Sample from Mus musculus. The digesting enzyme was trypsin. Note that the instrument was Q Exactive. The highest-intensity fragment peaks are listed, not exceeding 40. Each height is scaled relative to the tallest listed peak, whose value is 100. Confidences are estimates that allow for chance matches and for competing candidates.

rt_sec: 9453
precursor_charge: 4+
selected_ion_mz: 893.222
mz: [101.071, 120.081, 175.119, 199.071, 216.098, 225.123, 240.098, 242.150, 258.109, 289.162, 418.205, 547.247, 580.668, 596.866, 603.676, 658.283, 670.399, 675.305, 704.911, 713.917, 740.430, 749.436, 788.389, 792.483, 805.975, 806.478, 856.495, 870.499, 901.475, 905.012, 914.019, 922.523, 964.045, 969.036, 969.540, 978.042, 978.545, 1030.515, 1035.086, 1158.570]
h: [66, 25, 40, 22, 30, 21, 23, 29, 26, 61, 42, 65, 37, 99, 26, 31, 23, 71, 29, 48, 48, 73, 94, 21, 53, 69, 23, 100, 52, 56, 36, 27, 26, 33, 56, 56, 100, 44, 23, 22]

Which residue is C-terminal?
R = arginine.

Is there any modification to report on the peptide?
Yes; an iTRAQ 4-plex tag on the N-terminus, an iTRAQ 4-plex tag on K3 and an iTRAQ 4-plex tag on K6.

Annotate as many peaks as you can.
y1 +R at 175.12; y2 +N at 289.16; y3 +E at 418.21; y4 +E at 547.25; y5 +Q at 675.31; y6 +L at 788.39; y7 +L at 901.48; y8 +E at 1030.52; y9 +Q at 1158.57; b7(2+) at 596.87; b8(2+) +F at 670.40; b9(2+) +S at 713.92; b10(2+) +A at 749.44; b11(2+) +L at 805.98; b12(2+) +E at 870.50; b12(3+) at 580.67; b13(2+) +S at 914.02; b14(2+) +Q at 978.04; y5-NH3 at 658.28; b9-H2O(2+) at 704.91; b10-H2O(2+) at 740.43; b13-H2O(2+) at 905.01; b14-H2O(2+) at 969.04; internal SQ at 216.10; internal QE-H2O at 240.10; internal QL at 242.15; internal QE at 258.11; immonium Q at 101.07; immonium F at 120.08; b11(2+) M+1 at 806.48; b14-H2O(2+) M+1 at 969.54; b14(2+) M+1 at 978.55

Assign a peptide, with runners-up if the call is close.
- (itraq4)-SSK(itraq4)LTK(itraq4)DFSALESQLQDTQELLQEENR [99%]

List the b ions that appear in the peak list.
b7, b8, b9, b10, b11, b12, b13 and b14.

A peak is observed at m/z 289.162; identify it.
You are looking at y2 at m/z 289.162, which corresponds to the last 2 residues (NR), charge 1+.